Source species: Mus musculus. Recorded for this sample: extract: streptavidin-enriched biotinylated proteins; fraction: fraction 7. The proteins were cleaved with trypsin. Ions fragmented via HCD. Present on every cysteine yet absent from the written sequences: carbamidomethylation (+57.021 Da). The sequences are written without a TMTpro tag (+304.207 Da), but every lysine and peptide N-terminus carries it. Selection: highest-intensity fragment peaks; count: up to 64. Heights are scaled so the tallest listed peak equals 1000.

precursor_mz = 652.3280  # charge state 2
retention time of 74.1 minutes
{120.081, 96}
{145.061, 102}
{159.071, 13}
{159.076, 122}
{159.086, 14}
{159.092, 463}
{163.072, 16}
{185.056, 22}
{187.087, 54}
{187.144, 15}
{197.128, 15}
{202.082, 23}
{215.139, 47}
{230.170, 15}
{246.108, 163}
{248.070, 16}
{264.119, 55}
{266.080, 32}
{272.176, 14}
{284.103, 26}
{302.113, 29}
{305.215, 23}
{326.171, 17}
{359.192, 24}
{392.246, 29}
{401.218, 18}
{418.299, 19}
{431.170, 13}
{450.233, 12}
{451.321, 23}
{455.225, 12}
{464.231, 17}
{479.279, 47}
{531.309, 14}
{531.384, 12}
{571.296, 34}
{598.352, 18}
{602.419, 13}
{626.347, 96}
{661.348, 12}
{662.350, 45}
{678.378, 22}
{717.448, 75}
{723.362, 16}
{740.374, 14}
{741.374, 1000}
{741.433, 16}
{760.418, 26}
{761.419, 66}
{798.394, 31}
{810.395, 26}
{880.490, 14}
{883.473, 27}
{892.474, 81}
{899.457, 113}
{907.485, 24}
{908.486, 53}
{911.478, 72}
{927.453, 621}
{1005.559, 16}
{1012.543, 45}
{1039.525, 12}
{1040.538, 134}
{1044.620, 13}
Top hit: SSFDWLTGS
Conf.: 99%
Not ruled out: none
Mods: only the fixed ones
Molecular formula: C53[13C]7H87N11[15N]2O19
Precursor error: -0.2 ppm
Backbone bonds with an ion: 7 of 8
From protein: DNA-dependent protein kinase catalytic subunit (Prkdc, P97313)
Residues: 2650-2658
Protein's organism: Mus musculus
Specificity: one end was not made by the enzyme
Residues the ladder does not order: G8-S9
Ion assignments: 120.081 imm F, 145.061 y2-H2O, 159.076 internal-TG, 159.092 imm W, 163.072 y2, 187.144 internal-LT-CO, 197.128 internal-LT-H2O, 215.139 internal-LT, 246.108 y3-H2O, 264.119 y3, 302.113 internal-DW, 305.215 cleaved tag, 359.192 y4-H2O, 392.246 b1, 401.218 internal-WLT, 479.279 b2, 598.352 a3, 626.347 b3, 723.362 b4-H2O, 741.374 b4, 899.457 a5, 927.453 b5, 1012.543 a6, 1040.538 b6